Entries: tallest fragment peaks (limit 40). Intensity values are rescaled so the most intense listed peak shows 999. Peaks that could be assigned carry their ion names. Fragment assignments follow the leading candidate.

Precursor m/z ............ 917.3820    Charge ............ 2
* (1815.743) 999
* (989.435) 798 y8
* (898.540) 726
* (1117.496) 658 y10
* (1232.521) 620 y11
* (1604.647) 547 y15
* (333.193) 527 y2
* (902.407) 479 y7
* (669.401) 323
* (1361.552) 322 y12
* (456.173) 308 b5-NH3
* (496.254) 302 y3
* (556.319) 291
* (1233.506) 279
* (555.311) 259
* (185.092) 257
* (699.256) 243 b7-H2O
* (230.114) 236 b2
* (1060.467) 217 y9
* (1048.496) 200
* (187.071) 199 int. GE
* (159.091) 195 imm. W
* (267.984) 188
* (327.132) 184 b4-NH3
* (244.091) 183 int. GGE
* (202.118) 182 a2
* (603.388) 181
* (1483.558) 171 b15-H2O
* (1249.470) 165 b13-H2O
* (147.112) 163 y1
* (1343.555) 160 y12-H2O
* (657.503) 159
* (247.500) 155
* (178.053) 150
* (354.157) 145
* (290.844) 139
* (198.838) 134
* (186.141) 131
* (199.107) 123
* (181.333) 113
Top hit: QTGGEEDGASGYDAYWK
Estimated probability: 99%
Close rivals: none
Cleavages seen: 10 of 16 | From protein: Zinc finger protein 330 (Znf330, Q922H9) | Position in protein: 238-254 | Neutral mass: 1832.749 Da

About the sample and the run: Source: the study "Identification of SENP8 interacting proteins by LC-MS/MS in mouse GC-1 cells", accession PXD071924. Sample origin: Mus musculus. Recorded for this sample: strain: GC-1 spermatogonial cell line; material: cell lysate; extract: anti-Flag immunoprecipitation, in-gel digest. The enzyme used for digestion was trypsin. The experiment used Orbitrap Fusion Lumos as its mass spectrometer. Multiply charged fragments may be listed at their singly charged m/z, since the data were charge-deconvoluted.